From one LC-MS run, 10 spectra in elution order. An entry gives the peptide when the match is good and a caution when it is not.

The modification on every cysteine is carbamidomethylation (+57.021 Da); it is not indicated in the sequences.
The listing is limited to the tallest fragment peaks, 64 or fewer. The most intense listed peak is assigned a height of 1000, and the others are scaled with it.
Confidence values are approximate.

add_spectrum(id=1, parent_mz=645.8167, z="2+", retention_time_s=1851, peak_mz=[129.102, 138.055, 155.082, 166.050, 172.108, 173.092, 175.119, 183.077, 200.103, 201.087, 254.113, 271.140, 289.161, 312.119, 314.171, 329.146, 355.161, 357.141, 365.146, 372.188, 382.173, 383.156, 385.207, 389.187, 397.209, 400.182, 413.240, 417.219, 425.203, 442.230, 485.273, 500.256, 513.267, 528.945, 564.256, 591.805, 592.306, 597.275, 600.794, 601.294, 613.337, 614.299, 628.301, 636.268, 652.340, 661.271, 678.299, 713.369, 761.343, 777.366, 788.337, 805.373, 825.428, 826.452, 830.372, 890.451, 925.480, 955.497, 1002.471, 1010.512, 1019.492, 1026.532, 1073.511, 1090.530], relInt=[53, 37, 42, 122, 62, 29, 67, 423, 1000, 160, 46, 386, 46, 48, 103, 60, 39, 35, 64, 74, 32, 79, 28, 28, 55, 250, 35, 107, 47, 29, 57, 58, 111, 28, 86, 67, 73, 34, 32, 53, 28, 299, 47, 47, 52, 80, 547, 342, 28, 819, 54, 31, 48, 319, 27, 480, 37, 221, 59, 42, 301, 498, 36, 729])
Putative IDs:
  AQAEIVNM[Oxidation]QNR picked at isotope +1	0.99
Explained intensity: 87% | Cleavages seen: 9 of 10 | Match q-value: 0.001 | Precursor neutral mass: 1289.619 Da (M+1 peak)
Ions assigned:
172.11 → a2
173.09 → internal AE-CO
175.12 → y1
183.08 → b2-NH3
200.10 → b2
201.09 → internal AE
254.11 → b3-NH3
271.14 → b3
289.16 → y2
314.17 → internal AEI
329.15 → internal QAE
372.19 → a4
382.17 → b4-H2O
383.16 → b4-NH3
389.19 → y6²⁺
400.18 → b4
413.24 → internal AEIV
417.22 → y3
442.23 → internal QAEI
485.27 → a5
500.26 → y4-CH4SO
513.27 → b5
564.26 → y4
600.79 → y10-H2O²⁺
601.29 → y10-H2O²⁺ M+1
614.30 → y5-CH4SO
661.27 → y5-NH3
678.30 → y5
713.37 → y6-CH4SO
777.37 → y6
826.45 → y7-CH4SO
890.45 → y7
955.50 → y8-CH4SO
1002.47 → y8-NH3
1019.49 → y8
1026.53 → y9-CH4SO
1073.51 → y9-NH3
1090.53 → y9

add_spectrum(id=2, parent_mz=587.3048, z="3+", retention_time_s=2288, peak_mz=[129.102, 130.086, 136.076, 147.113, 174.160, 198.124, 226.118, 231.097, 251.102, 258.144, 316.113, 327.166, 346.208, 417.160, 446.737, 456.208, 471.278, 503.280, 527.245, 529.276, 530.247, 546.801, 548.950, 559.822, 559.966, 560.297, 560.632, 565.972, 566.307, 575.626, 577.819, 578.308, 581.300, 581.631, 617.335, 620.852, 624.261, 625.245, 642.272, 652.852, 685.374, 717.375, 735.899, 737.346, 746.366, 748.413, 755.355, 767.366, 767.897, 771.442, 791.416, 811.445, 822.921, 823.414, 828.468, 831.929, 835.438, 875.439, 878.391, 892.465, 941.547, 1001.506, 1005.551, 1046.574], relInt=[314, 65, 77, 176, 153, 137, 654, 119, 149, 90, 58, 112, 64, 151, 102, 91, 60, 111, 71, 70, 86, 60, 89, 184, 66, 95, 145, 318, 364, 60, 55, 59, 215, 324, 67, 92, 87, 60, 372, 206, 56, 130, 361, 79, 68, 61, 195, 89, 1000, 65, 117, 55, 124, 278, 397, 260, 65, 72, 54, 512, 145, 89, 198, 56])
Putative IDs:
  PQTEADIIGSM[Oxidation]RVAQK	0.99
Explained intensity: 84% | Cleavages seen: 12 of 15 | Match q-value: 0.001 | Precursor neutral mass: 1758.893 Da
Ions assigned:
129.10 → y1-H2O
130.09 → y1-NH3
147.11 → y1
198.12 → a2
226.12 → b2
231.10 → internal TE
258.14 → y2-NH3
316.11 → internal EAD
327.17 → b3
346.21 → y3
417.16 → internal TEAD
446.74 → y8²⁺
456.21 → b4
471.28 → y9-CH4SO²⁺
503.28 → y9²⁺
527.25 → b5
559.82 → y10²⁺
565.97 → prec-CH4SO³⁺
566.31 → prec-CH4SO³⁺ M+1
581.30 → prec-H2O³⁺
581.63 → prec-NH3³⁺
617.34 → y11²⁺
620.85 → y12-CH4SO²⁺
624.26 → b6-H2O
625.25 → b6-NH3
642.27 → b6
652.85 → y12²⁺
685.37 → y13-CH4SO²⁺
717.38 → y13²⁺
735.90 → y14-CH4SO²⁺
737.35 → b7-H2O
748.41 → y6
755.36 → b7
767.90 → y14²⁺
771.44 → y7-CH4SO
822.92 → y15-H2O²⁺
823.41 → y15-NH3²⁺
828.47 → y8-CH4SO
831.93 → y15²⁺
835.44 → y7
875.44 → y8-NH3
892.47 → y8
941.55 → y9-CH4SO
1005.55 → y9

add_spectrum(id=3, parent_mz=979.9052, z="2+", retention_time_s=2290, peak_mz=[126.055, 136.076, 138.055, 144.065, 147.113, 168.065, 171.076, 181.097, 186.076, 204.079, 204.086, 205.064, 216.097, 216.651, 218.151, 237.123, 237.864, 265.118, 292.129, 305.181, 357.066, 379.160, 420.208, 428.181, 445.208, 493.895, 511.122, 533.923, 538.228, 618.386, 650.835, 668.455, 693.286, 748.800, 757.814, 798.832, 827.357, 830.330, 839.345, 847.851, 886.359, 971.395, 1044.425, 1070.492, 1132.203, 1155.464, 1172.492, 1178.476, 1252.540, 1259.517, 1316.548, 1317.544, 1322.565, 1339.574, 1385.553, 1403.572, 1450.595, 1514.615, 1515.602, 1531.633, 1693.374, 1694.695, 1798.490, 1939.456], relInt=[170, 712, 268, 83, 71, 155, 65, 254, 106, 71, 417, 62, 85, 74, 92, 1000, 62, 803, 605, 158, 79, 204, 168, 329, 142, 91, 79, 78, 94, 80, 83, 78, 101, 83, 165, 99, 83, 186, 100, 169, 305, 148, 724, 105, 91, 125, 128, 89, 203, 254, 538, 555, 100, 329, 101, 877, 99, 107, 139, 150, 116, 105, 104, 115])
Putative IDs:
  TYYQSGSQGTTW[Dioxidation]M[Oxidation]DSAK	0.90
Explained intensity: 70% | Cleavages seen: 12 of 16 | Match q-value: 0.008 | Precursor neutral mass: 1957.796 Da
Ions assigned:
136.08 → immonium Y
147.11 → y1
216.10 → internal QS
218.15 → y2
237.12 → a2
265.12 → b2
292.13 → internal YQ
305.18 → y3
379.16 → internal YQS
420.21 → y4
428.18 → b3
538.23 → b4-H2O
693.29 → y13-H2O²⁺
839.35 → y15-NH3²⁺
847.85 → y15²⁺
886.36 → y7
971.40 → prec-NH3²⁺
1044.43 → y9
1155.46 → y10-NH3
1172.49 → y10
1252.54 → y12-CH4SO
1259.52 → y11
1316.55 → y12
1317.54 → y12 M+1
1339.57 → y13-CH4SO
1385.55 → y13-H2O
1403.57 → y13
1514.62 → y14-NH3
1531.63 → y14
1694.70 → y15

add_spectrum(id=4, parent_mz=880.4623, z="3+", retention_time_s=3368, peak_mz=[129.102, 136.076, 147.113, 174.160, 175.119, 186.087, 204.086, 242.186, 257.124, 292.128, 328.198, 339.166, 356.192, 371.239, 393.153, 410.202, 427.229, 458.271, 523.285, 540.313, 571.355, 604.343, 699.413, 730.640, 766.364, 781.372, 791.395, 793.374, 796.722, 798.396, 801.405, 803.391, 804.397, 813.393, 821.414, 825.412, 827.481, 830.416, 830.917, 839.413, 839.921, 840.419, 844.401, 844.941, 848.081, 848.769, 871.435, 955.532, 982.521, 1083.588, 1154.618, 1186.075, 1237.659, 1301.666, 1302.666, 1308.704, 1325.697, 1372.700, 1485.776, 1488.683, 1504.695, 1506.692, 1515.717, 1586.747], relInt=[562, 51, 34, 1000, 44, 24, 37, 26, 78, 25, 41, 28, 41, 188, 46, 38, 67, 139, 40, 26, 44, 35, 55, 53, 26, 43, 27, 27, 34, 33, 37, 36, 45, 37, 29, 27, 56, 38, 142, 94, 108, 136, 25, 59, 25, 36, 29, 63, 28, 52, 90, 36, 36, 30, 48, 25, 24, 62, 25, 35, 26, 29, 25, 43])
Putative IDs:
  AANVALTQAQGQLAM[Oxidation]AQQQQLSPVR picked at isotope +1	0.98
Explained intensity: 28% | Cleavages seen: 15 of 24 | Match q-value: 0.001 | Precursor neutral mass: 2638.365 Da (M+1 peak)
Ions assigned:
175.12 → y1
257.12 → b3
328.20 → a4
339.17 → b4-NH3
356.19 → b4
371.24 → y3
410.20 → b5-NH3
427.23 → b5
458.27 → y4
523.29 → b6-NH3
540.31 → b6
571.36 → y5
699.41 → y6
955.53 → y8
1083.59 → y9
1154.62 → y10
1237.66 → y11-CH4SO
1301.67 → y11
1302.67 → y11 M+1
1308.70 → y12-CH4SO
1372.70 → y12
1485.78 → y13

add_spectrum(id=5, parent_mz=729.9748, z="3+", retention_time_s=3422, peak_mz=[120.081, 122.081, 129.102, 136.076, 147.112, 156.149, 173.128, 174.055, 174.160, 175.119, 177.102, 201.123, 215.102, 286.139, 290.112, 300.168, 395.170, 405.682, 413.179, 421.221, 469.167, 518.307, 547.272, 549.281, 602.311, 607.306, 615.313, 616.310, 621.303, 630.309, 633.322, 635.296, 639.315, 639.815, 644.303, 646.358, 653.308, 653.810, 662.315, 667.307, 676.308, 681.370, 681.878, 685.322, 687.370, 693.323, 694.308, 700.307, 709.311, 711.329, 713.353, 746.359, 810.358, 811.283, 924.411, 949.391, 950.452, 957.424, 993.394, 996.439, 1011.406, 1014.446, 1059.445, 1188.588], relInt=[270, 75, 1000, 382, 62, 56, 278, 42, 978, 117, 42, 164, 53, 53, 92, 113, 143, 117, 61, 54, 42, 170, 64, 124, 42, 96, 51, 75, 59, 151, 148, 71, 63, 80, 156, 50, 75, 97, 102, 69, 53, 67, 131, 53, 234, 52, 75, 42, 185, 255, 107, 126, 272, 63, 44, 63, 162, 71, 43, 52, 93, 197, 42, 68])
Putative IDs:
  TVAW[Dioxidation]YDNEYGFTCQM[Oxidation]VR	0.60
Precursor neutral mass: 2186.903 Da
Ions assigned:
120.08 → immonium F
136.08 → immonium Y
173.13 → a2
175.12 → y1
201.12 → b2
405.68 → y6²⁺
421.22 → y3
549.28 → y4
709.31 → y5
746.36 → y6-CH4SO
810.36 → y6
950.45 → y8-CH4SO
957.42 → y7
993.39 → b8-H2O
996.44 → y8-H2O
1011.41 → b8
1014.45 → y8

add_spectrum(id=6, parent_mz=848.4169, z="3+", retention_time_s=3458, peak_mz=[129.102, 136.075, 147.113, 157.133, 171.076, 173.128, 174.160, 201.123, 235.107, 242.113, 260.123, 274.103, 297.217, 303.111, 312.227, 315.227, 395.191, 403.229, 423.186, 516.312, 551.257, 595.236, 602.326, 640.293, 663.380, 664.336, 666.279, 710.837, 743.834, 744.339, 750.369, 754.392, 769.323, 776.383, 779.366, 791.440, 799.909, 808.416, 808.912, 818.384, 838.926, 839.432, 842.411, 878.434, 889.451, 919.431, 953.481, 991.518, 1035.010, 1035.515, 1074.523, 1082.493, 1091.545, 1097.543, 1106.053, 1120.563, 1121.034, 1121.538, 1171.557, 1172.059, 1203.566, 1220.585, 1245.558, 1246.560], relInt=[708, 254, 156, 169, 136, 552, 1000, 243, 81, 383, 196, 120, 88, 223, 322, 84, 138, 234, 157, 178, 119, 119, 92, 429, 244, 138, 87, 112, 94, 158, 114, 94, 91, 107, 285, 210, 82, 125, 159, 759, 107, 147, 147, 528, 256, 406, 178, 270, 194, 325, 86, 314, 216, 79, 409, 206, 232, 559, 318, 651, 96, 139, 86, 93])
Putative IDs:
  SLTGDYQTTSSYRTAETIASYVK picked at isotope +1	0.90
Explained intensity: 33% | Cleavages seen: 7 of 22 | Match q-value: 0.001 | Precursor neutral mass: 2542.229 Da (M+1 peak)
Ions assigned:
129.10 → y1-H2O
136.08 → immonium Y
147.11 → y1
173.13 → a2
201.12 → b2
838.93 → y15²⁺
839.43 → y15²⁺ M+1
842.41 → prec-NH3³⁺
889.45 → y16²⁺
953.48 → y17²⁺
1035.01 → y18²⁺
1035.52 → y18²⁺ M+1
1121.03 → y20²⁺
1121.54 → y20²⁺ M+1
1171.56 → y21²⁺
1172.06 → y21²⁺ M+1

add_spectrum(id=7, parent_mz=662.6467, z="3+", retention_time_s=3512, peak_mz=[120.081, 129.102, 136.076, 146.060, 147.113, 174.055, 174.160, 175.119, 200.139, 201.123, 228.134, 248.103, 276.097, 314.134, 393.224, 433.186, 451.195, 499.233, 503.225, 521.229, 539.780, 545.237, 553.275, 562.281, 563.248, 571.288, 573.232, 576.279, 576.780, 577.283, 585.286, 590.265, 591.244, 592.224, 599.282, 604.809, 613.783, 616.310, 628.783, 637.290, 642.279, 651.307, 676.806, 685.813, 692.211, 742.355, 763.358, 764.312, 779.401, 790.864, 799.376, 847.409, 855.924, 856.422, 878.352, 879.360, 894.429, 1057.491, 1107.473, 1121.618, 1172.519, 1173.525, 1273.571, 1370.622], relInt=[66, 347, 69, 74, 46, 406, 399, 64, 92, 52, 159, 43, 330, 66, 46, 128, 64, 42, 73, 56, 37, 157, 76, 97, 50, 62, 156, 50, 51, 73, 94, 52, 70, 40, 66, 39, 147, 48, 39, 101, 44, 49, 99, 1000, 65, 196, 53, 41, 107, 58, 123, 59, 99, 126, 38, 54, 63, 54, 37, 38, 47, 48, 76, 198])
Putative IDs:
  GW[Dioxidation]LNLPTDYDKEEFAR	0.90
Explained intensity: 53% | Cleavages seen: 12 of 15 | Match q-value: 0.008 | Precursor neutral mass: 1984.918 Da
Ions assigned:
120.08 → immonium F
136.08 → immonium Y
175.12 → y1
200.14 → internal LN-CO
228.13 → internal LN
248.10 → a2
276.10 → b2
314.13 → internal PTD
393.22 → y3
503.23 → b4
592.22 → internal PTDYD
599.28 → b5-NH3
616.31 → b5
637.29 → y10²⁺
651.31 → y5
676.81 → y11-H2O²⁺
685.81 → y11²⁺
742.36 → y12²⁺
779.40 → y6
790.86 → y13-NH3²⁺
799.38 → y13²⁺
847.41 → y14-NH3²⁺
855.92 → y14²⁺
856.42 → y14²⁺ M+1
894.43 → y7
1057.49 → y8
1172.52 → y9
1173.53 → y9 M+1
1273.57 → y10
1370.62 → y11

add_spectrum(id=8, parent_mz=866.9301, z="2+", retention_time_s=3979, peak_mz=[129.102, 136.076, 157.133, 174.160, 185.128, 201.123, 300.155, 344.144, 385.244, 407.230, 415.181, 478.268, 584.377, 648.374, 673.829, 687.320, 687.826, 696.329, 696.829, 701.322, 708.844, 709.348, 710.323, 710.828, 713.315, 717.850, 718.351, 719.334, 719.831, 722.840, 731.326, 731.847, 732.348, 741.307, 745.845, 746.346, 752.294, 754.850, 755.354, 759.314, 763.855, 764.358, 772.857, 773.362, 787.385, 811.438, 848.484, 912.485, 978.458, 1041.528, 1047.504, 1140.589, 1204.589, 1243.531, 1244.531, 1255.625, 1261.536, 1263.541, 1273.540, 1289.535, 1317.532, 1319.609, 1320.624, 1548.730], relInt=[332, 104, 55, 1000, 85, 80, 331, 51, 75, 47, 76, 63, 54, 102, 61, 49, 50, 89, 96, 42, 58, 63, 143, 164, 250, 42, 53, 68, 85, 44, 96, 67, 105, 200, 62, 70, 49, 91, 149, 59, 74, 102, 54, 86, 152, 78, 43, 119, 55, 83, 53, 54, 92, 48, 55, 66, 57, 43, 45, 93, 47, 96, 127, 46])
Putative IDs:
  IADIDYETYGLAM[Oxidation]LK picked at isotope +1	0.99
Explained intensity: 28% | Cleavages seen: 10 of 14 | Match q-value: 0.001 | Precursor neutral mass: 1731.846 Da (M+1 peak)
Ions assigned:
129.10 → y1-H2O
136.08 → immonium Y
157.13 → a2
185.13 → b2
300.16 → b3
407.23 → y3
478.27 → y4
584.38 → y6-CH4SO
648.37 → y6
811.44 → y7
848.48 → y8-CH4SO
912.49 → y8
1041.53 → y9
1140.59 → y10-CH4SO
1204.59 → y10
1255.63 → y11-CH4SO
1319.61 → y11

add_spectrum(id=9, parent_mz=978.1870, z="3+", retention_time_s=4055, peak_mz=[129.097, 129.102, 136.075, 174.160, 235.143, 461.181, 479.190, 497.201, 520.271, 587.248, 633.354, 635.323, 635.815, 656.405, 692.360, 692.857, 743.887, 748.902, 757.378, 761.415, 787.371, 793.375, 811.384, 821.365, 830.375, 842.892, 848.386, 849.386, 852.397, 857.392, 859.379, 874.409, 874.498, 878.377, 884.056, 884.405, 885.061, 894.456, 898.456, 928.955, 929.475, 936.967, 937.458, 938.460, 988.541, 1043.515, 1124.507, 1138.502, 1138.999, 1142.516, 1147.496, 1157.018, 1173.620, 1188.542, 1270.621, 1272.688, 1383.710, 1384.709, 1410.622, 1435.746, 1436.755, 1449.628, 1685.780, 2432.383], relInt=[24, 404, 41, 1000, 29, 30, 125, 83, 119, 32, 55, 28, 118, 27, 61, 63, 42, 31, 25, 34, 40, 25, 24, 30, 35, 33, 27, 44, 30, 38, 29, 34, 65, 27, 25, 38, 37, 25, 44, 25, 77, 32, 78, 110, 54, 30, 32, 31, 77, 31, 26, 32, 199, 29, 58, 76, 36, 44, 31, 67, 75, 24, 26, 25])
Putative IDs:
  LN[Deamidated]QIKASDGNIDLIYVGQNLQIGGSATK picked at isotope +1	0.45
  LNQIKASDGN[Deamidated]IDLIYVGQNLQIGGSATK picked at isotope +1	0.35
  LNQ[Deamidated]IKASDGNIDLIYVGQNLQIGGSATK picked at isotope +1	0.05
Precursor neutral mass: 2931.539 Da (M+1 peak)
Ions assigned for the leading candidate:
129.10 → y1-H2O
136.08 → immonium Y
520.27 → y6
633.35 → y7
635.82 → b12²⁺
692.36 → b13²⁺
692.86 → b13²⁺ M+1
748.90 → b14²⁺
761.42 → y8
874.50 → y9
988.54 → y10
1173.62 → y12
1270.62 → b12
1272.69 → y13
1383.71 → b13
1384.71 → b27-NH3²⁺
1435.75 → y14
1436.76 → y14 M+1

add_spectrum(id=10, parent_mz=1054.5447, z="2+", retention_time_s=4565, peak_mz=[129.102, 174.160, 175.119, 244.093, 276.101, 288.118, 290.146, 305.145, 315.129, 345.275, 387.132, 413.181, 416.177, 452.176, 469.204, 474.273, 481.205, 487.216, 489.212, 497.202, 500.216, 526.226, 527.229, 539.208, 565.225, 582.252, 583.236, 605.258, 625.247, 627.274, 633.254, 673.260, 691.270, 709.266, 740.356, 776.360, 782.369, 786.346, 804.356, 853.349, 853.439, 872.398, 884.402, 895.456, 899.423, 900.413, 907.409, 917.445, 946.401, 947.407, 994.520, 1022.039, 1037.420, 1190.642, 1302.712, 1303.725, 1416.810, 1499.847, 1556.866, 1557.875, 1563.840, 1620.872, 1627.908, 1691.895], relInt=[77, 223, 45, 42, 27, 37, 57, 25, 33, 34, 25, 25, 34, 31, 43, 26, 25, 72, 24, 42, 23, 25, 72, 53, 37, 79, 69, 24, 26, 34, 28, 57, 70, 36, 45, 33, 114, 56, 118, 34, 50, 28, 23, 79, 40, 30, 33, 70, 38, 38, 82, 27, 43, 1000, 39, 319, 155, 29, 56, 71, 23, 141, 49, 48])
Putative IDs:
  TADQAGM[Oxidation]IIPVVITVYEDR picked at isotope +1	0.99
Explained intensity: 76% | Cleavages seen: 13 of 18 | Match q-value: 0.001 | Precursor neutral mass: 2107.075 Da (M+1 peak)
Ions assigned:
175.12 → y1
244.09 → internal DQ
276.10 → internal AGM[Oxidation]
288.12 → b3
290.15 → y2
315.13 → internal ADQ
416.18 → b4
469.20 → b5-H2O
487.22 → b5
526.23 → b6-H2O
527.23 → b6-H2O M+1
565.23 → y4-NH3
582.25 → y4
627.27 → b7-CH4SO
673.26 → b7-H2O
691.27 → b7
740.36 → b8-CH4SO
776.36 → a8
782.37 → y6
786.35 → b8-H2O
804.36 → b8
853.44 → b9-CH4SO
895.46 → y7
899.42 → b9-H2O
900.41 → b9-NH3
917.45 → b9
994.52 → y8
1022.04 → prec-CH4SO²⁺
1190.64 → y10
1303.73 → y11
1416.81 → y12
1499.85 → y13-CH4SO
1556.87 → y14-CH4SO
1557.88 → y14-CH4SO M+1
1563.84 → y13
1620.87 → y14
1627.91 → y15-CH4SO
1691.90 → y15

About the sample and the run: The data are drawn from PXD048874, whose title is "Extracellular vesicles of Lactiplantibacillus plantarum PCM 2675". The sample: organism: Lactiplantibacillus plantarum; strain: PCM 2675; material: extracellular vesicles; medium: MRS agar. Proteolytic enzyme: trypsin. Source instrument: Q Exactive HF.